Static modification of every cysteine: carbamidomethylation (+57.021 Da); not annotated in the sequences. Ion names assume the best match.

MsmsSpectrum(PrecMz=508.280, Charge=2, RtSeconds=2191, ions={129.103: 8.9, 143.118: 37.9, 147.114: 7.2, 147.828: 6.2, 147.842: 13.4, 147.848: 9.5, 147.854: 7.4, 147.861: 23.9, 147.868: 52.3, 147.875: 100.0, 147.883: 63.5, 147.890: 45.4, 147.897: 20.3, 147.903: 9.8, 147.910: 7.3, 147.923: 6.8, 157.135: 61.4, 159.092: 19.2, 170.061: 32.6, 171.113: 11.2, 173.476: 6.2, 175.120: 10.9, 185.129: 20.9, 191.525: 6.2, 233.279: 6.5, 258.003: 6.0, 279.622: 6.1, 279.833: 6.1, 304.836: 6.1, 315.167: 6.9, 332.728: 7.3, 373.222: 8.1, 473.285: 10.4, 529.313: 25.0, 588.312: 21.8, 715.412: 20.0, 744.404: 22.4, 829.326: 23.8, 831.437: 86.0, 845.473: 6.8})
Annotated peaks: 175.12 y1 +R, 473.29 y4 +NLA, 588.31 y5 +D, 744.40 y7 +GV, 831.44 y8 +S, 185.13 b2 +AL, 157.14 a2
Candidates:
  ALSGVDNLAR [99%]
Modified residues: none | Elemental formula: C42H74N14O15 | Theoretical neutral mass: 1014.5458 Da | Intensity explained: 27% | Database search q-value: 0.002 | From protein: Protein translocase subunit SecY (secY, Q72CG0)

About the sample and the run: The sample under study is from Nitratidesulfovibrio vulgaris str. Hildenborough. Conditions of this sample: strain: Hildenborough DSM 644; material: whole cell pellet; treatment: no sulfamethoxazole; dose: 0 µM; medium: hydrogen, acetate, sulfate; time: day 31, late stationary phase; extract: tryptic digest of crude extract. The proteins had been digested by trypsin. Mass spectrometer: Orbitrap Fusion. Fragmentation method: HCD.